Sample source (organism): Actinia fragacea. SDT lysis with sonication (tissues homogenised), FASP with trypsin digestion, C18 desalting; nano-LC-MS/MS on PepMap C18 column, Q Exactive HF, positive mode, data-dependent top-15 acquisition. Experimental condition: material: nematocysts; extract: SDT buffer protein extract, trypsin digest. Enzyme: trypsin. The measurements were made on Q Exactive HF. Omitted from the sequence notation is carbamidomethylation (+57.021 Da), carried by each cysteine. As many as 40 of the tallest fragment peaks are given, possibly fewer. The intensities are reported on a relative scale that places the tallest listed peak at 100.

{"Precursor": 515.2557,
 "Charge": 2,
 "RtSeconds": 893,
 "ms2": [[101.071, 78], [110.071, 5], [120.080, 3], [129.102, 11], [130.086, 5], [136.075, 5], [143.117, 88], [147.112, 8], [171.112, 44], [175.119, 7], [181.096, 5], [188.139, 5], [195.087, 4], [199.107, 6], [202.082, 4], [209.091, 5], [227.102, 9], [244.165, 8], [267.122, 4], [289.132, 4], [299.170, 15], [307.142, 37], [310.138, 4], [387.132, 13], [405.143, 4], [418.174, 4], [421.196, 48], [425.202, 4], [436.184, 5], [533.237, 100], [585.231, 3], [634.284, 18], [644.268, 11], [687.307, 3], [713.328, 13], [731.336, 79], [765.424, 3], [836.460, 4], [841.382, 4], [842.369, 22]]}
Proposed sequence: GIQPTPECK - firm
PTMs: only the fixed ones | Elemental formula: C43H72N12O15S | Monoisotopic mass: 1028.4961 Da | Share of listed intensity explained: 90% | Bond coverage: 7 of 8 | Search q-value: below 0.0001 | Protein: Cathepsin B-like (LOC116293307, A0A6P8HVF3)
Ion assignments: 147.112 [y(1)+] | 307.142 [y(2)+] | 436.184 [y(3)+] | 533.237 [y(4)+] | 267.122 [y(4)++] | 634.284 [y(5)+] | 731.336 [y(6)+] | 171.112 [b(2)+] | 299.170 [b(3)+] | 129.102 [y(1)-H2O+] | 130.086 [y(1)-NH3+] | 289.132 [y(2)-H2O+] | 418.174 [y(3)-H2O+] | 713.328 [y(6)-H2O+] | 841.382 [y(7)-H2O+] | 842.369 [y(7)-NH3+] | 421.196 [y(7)-H2O++] | 143.117 [a(2)+] | 181.096 [internal PT-H2O] | 199.107 [internal PT] | 209.091 [internal PE-H2O] | 227.102 [internal PE] | 387.132 [internal PEC] | 425.202 [internal PTPE] | 585.231 [internal PTPEC] | 101.071 [Imm-Q]